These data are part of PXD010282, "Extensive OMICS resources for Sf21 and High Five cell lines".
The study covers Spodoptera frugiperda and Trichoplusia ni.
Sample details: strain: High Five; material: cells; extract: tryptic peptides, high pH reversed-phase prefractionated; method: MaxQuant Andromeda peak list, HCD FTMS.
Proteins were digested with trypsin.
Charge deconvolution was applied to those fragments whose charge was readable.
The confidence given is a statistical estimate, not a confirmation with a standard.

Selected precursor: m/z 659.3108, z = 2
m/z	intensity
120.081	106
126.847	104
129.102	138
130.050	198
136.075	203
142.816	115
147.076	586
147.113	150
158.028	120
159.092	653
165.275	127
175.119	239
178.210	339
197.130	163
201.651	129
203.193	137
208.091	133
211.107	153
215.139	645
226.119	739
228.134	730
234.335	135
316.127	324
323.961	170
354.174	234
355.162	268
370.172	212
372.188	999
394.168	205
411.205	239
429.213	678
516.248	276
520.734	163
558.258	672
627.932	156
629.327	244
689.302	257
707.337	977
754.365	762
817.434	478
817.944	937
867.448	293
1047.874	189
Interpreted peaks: y1 +Q 147.076, y3 +PQ 372.188, y5 +SG 516.248, y6 +I 629.327, b3 +EIW 429.213, b4 +E 558.258, b5 +M 689.302, y1-NH3 130.050, y3-NH3 355.162, b3-H2O 411.205, a2 215.139, internal SGPQ 370.172, Imm-W 159.092
Proposed peptide: EIWEMISGPQQ
Estimated confidence: probable
Precursor mass error: -0.0 ppm; Matched intensity: 40%; Bond coverage: 6 of 10; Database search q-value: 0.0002; Residues whose order the peaks leave open: E1-W3, S7-G8, P9-Q10